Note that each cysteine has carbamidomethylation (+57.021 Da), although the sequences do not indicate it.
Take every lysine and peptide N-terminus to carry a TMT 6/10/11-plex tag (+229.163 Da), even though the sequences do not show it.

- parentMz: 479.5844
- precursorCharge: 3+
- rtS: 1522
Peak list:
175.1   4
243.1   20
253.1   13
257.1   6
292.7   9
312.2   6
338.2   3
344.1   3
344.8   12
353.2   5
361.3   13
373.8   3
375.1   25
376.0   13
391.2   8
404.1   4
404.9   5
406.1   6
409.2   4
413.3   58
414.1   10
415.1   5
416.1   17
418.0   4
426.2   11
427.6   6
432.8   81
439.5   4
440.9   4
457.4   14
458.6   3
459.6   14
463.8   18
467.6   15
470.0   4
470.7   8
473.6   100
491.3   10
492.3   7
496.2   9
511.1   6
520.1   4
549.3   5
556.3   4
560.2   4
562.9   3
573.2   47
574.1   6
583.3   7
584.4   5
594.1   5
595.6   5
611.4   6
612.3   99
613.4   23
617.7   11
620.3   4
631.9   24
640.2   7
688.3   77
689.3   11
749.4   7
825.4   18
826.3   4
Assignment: WPVHDFNHR 99%
Chemical formula: C64[13C]4H94N19[15N]O15
Error: +0.1 ppm
Intensity explained: 66%
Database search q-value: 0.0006
Precursor neutral mass: 1435.731 Da
Interpreted peaks: y1 (175.1); y2 (312.2); y5^2 (344.8); b4^2 (375.1); y6^2 (413.3); b1 (416.1); y3 (426.2); b5^2 (432.8); p-H2O^3 (473.6); y4 (573.2); y4 13C (574.1); b3 (612.3); b3 13C (613.4); b8^2 (631.9); y5 (688.3); y5 13C (689.3); b4 (749.4); y6 (825.4); y6 13C (826.3)

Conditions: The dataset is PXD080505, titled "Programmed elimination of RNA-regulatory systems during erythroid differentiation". The study covers Homo sapiens and Mus musculus. Recorded for this sample: material: sorted blood reticulocytes; method: TMT multiplexed, SPS-MS3 with FAIMS; fraction: BPRP fraction 12. Digest: trypsin. Fragmentation was carried out by CID. Fragment m/z values are accurate only to about 0.5.